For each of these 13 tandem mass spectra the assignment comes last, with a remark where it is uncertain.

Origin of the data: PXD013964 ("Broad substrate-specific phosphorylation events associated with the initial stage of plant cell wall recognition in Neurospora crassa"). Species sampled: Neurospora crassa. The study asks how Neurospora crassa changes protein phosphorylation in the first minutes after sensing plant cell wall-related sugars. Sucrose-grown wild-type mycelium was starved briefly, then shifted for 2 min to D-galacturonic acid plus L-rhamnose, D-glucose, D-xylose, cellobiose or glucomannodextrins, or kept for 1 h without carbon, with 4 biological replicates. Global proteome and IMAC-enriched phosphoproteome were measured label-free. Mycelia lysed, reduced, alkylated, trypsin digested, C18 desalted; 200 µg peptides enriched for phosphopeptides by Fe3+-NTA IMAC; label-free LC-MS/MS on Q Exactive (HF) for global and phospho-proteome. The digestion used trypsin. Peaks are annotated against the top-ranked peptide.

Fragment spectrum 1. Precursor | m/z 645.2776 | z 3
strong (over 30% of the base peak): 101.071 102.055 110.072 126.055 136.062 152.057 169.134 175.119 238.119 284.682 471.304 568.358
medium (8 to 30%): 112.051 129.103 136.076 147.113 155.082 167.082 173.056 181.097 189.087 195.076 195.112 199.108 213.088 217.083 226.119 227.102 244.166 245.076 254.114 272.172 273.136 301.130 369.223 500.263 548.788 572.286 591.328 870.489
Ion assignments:
y1+ +R 175.119
y4+ +PAK 471.304
y5+ +P 568.358
y5++ 284.682
b2+ +DG 173.056
imm Q 101.071
imm E 102.055
Possible identities:
1) DGET(ph)PELDEDGQPPAKR: very likely
PTMs: phosphorylation on T4
Theoretical neutral mass: 1932.8102 Da
Share of listed intensity explained: 27%
Observed mass: 1932.811 Da

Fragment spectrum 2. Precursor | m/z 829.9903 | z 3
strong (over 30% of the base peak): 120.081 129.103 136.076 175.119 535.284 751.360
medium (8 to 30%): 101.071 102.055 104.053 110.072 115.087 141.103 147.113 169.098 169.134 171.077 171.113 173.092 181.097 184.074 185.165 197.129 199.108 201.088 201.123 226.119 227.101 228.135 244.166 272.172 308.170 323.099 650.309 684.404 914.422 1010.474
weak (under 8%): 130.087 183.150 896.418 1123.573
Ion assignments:
y1+ +R 175.119
y5+ 535.284
y6+ +D 650.309
y7+ +T 751.360
y8+ +Y 914.422
y8-H2O+ 896.418
int(TA) 173.092
imm E 102.055
imm M 104.053
imm F 120.081
imm Y 136.076
Possible identities:
1) MKYTFS(ph)DDEDDFYTDSTATR: long shot
2) MKYT(ph)FSDDEDDFYTDSTATR: long shot
3) MKY(ph)TFSDDEDDFYTDSTATR: long shot
The site of the modification is ambiguous.
Observed mass: 2486.949 Da

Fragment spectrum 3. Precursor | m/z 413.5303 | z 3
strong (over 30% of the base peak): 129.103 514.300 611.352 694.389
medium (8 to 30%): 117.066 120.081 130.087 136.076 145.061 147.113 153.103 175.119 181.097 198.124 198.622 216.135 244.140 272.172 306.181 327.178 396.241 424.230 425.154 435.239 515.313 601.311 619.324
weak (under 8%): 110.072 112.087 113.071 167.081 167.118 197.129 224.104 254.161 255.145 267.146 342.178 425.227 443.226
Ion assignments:
y4+ 514.300
y5+ +P 611.352
y5++ 306.181
b2+ +SG 145.061
y6-H3PO4+ 694.389
a2+ 117.066
imm R-NH3 112.087
Possible identities:
1) SGSSKT(ph)PPRIE: toss-up
2) SRT(ph)PPPSPYR picked at isotope +1: long shot
3) SGSS(ph)KTPPRIE: long shot
4) SGS(ph)SKTPPRIE: long shot
Observed mass: 1237.569 Da

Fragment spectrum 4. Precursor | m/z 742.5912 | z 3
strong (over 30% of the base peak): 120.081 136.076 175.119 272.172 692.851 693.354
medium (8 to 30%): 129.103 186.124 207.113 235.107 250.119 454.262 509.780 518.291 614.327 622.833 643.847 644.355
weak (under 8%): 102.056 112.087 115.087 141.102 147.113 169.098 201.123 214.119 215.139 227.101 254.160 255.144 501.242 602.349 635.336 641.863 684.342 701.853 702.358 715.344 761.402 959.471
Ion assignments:
y1+ +R 175.119
y2+ +P 272.172
y4+ +ND 501.242
y5+ +I 614.327
y6+ +F 761.402
y2-H2O+ 254.160
y2-NH3+ 255.144
imm E 102.056
imm R-NH3 112.087
imm F 120.081
imm Y 136.076
Possible identities:
1) NY(ph)DSTEDSDY(ph)DFINDPR: long shot
2) NYDS(ph)TEDS(ph)DYDFINDPR: long shot
3) NYDST(ph)EDS(ph)DYDFINDPR: long shot
4) NYDS(ph)T(ph)EDSDYDFINDPR: long shot
The site of the modification is ambiguous.
Observed mass: 2224.752 Da

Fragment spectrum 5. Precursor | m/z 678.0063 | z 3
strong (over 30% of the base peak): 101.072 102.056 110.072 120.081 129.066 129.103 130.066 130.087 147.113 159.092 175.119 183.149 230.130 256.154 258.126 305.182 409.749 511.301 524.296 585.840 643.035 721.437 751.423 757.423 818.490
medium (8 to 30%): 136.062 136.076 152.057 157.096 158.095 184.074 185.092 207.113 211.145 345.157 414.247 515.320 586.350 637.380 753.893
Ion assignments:
y1+ +K 147.113
y3+ +GT 305.182
y5+ +PL 515.320
b2+ +WA 258.126
b3+ +S 345.157
y1-H2O+ 129.103
y1-NH3+ 130.087
a2+ 230.130
imm Q 101.072
imm W 159.092
Possible identities:
1) WASPSKQPQRPSS(ph)PLGTK: toss-up
2) WASPSKQPQRPS(ph)SPLGTK: long shot
3) WASPS(ph)KQPQRPSSPLGTK: long shot
4) WAS(ph)PSKQPQRPSSPLGTK: long shot
The site of the modification is ambiguous.
Observed mass: 2030.997 Da

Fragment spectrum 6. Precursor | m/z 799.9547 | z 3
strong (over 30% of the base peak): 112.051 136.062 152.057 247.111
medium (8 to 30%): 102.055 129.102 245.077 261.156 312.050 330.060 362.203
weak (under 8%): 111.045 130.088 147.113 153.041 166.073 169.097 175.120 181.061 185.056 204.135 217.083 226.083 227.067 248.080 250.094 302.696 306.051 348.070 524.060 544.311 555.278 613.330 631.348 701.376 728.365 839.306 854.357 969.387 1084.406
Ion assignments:
y1+ +K 147.113
y2+ +G 204.135
y3+ +G 261.156
y4+ +T 362.203
b5+ 555.278
y1-H2O+ 129.102
y1-NH3+ 130.088
y6-H3PO4+ 544.311
y7-H3PO4+ 631.348
b8-H3PO4+ 854.357
b9-H3PO4+ 969.387
b10-H3PO4+ 1084.406
imm E 102.055
Possible identities:
1) IPTNEDS(ph)DDDEDENSS(ph)ITGGK: toss-up
2) IPTNEDS(ph)DDDEDENS(ph)SITGGK: long shot
The site of the modification is ambiguous.
Observed mass: 2396.842 Da

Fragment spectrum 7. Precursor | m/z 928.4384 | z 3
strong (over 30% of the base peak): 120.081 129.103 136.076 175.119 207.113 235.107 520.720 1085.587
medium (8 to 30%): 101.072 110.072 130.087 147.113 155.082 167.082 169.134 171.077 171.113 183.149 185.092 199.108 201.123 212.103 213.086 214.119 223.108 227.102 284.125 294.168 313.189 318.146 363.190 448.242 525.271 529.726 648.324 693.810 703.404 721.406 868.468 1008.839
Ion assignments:
y1+ +K 147.113
y4+ +ATE 448.242
y7+ +AAI 703.404
y11+ 1085.587
b2+ +RH 294.168
y1-H2O+ 129.103
y1-NH3+ 130.087
b3-H3PO4+ 363.190
b6-H3PO4+ 648.324
b9-H2O++ 529.726
b12-H2O++ 693.810
int(PDA) 284.125
int(AVAA) 313.189
int(PDAVAA) 525.271
imm Q 101.072
imm H 110.072
imm F 120.081
Possible identities:
1) RHS(ph)GLDQTTINTM(ox)FPDAVAAIATEK: very likely
PTMs: phosphorylation on S3 and oxidation on M13
Theoretical neutral mass: 2782.2997 Da
Share of listed intensity explained: 42%
Observed mass: 2782.293 Da

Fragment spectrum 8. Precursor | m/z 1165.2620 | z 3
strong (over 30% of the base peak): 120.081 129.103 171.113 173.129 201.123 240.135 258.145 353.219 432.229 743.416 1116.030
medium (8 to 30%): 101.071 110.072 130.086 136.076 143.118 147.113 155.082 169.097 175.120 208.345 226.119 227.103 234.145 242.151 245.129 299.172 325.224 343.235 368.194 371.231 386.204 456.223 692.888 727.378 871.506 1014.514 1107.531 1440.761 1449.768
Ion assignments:
y1+ +K 147.113
y4+ +PGM 432.229
y7+ +PTI 743.416
y8+ +K 871.506
b2+ +GL 171.113
b3+ +S 258.145
b4+ +I 371.231
y1-H2O+ 129.103
y1-NH3+ 130.086
y13-H3PO4++ 692.888
b3-H2O+ 240.135
b4-H2O+ 353.219
a2+ 143.118
a4+ 343.235
int(PG) 155.082
int(LS-CO) 173.129
int(LS) 201.123
int(QP) 226.119
int(EP) 227.103
int(IQ) 242.151
int(PF) 245.129
int(NSLA) 386.204
int(PPFN) 456.223
imm Q 101.071
imm F 120.081
Possible identities:
1) GLSIQPPFNSLASSLVSEPSS(ph)PSFIKPTIPGMK: toss-up
2) GLSIQPPFNSLASSLVSEPSSPS(ph)FIKPTIPGMK: long shot
The site of the modification is ambiguous.
Observed mass: 3492.764 Da

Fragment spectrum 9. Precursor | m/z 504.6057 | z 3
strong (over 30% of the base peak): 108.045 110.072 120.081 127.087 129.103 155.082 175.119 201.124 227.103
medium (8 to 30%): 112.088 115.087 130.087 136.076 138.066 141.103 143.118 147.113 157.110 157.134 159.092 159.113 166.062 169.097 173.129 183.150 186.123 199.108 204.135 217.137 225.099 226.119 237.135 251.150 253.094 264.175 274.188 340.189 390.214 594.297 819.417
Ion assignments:
y1+ +K 147.113
y2+ +G 204.135
y3+ +W 390.214
y7+ 819.417
b2+ +GP 155.082
b3+ +A 226.119
y1-H2O+ 129.103
y1-NH3+ 130.087
y2-H2O+ 186.123
a2+ 127.087
int(PEI) 340.189
imm F 120.081
imm W 159.092
Possible identities:
1) GPAPEIKPQGFWGK: near certain
PTMs: none
Theoretical neutral mass: 1510.7932 Da
Share of listed intensity explained: 44%
Observed mass: 1510.795 Da

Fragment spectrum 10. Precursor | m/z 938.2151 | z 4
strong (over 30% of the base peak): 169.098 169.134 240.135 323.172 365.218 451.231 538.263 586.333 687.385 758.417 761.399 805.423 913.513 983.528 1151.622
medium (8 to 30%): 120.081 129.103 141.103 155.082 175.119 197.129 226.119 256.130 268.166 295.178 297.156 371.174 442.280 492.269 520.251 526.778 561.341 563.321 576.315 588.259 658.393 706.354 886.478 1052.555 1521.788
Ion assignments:
y1+ +R 175.119
y4+ +GPI 442.280
y6+ +GS 586.333
y7+ +T 687.385
y8+ +A 758.417
y9+ +Q 886.478
y10+ +P 983.528
y10++ 492.269
y11-H3PO4+ 1052.555
y11-H3PO4++ 526.778
y12-H3PO4+ 1151.622
y12-H3PO4++ 576.315
y16-H3PO4+ 1521.788
y16-H3PO4++ 761.399
int(GPA) 226.119
int(PAA) 240.135
int(SPA) 256.130
int(APV) 268.166
int(PAQ) 297.156
int(PGPA) 323.172
int(PAPV) 365.218
int(PAAM) 371.174
int(PGPAQ) 451.231
int(PGPAQS) 538.263
int(PAPVPV) 561.341
int(PTPAPV) 563.321
imm F 120.081
Possible identities:
1) FDGFTPTPAPVPVPGPAQSPAVPAAMVS(ph)PQATGSGPIR: very likely
PTMs: phosphorylation on S28
Theoretical neutral mass: 3748.8324 Da
Share of listed intensity explained: 66%
Observed mass: 3748.831 Da

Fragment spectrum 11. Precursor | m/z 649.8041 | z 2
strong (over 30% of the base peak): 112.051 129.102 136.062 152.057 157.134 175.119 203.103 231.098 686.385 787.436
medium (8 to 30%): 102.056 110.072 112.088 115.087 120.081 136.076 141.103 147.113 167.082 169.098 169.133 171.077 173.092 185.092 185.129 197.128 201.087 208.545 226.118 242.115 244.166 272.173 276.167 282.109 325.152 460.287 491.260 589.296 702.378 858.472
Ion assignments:
y1+ +R 175.119
y4+ +ATL 460.287
y6+ +PE 686.385
y7+ +T 787.436
y8+ +A 858.472
b3-H2O+ 242.115
imm E 102.056
imm R-NH3 112.088
Possible identities:
1) ASTT(ph)ATPEATLR: long shot
2) AS(ph)TTATPEATLR: long shot
3) AST(ph)TATPEATLR: long shot
The site of the modification is ambiguous.
Observed mass: 1297.594 Da

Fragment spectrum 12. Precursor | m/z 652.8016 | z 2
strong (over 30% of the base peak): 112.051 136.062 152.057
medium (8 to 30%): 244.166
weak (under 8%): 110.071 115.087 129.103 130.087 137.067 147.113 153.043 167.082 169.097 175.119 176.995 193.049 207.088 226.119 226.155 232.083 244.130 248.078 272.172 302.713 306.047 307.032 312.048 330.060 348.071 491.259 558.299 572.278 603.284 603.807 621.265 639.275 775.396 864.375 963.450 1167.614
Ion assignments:
y1+ +K 147.113
y2+ +P 244.166
y1-H2O+ 129.103
y1-NH3+ 130.087
y2-H2O+ 226.155
b2-H3PO4+ 207.088
b6-H3PO4+ 639.275
b8-H3PO4+ 864.375
b9-H3PO4+ 963.450
parent-H3PO4++ 603.807
imm H 110.071
Possible identities:
1) S(ph)HTTETPQVPK: likely
2) SHTTET(ph)PQVPK: long shot
The site of the modification is ambiguous.
Observed mass: 1303.589 Da

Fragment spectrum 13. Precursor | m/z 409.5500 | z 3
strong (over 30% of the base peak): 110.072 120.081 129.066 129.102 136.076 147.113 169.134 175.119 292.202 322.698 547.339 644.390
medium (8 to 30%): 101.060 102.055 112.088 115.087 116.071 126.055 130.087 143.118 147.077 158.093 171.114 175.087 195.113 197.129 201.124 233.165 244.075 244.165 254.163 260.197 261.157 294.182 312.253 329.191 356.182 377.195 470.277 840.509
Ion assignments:
y1+ +R 175.119
y4+ +PFK 547.339
y5+ +P 644.390
y5++ 322.698
y7+ +PV 840.509
y1-NH3+ 158.093
a1+ 102.055
int(PPV) 294.182
int(PPFK) 470.277
imm R-NH3 112.088
imm F 120.081
Possible identities:
1) EC(cam)PPVPPFKR: very likely
PTMs: carbamidomethylation on C2
Theoretical neutral mass: 1225.6278 Da
Share of listed intensity explained: 36%
Observed mass: 1225.628 Da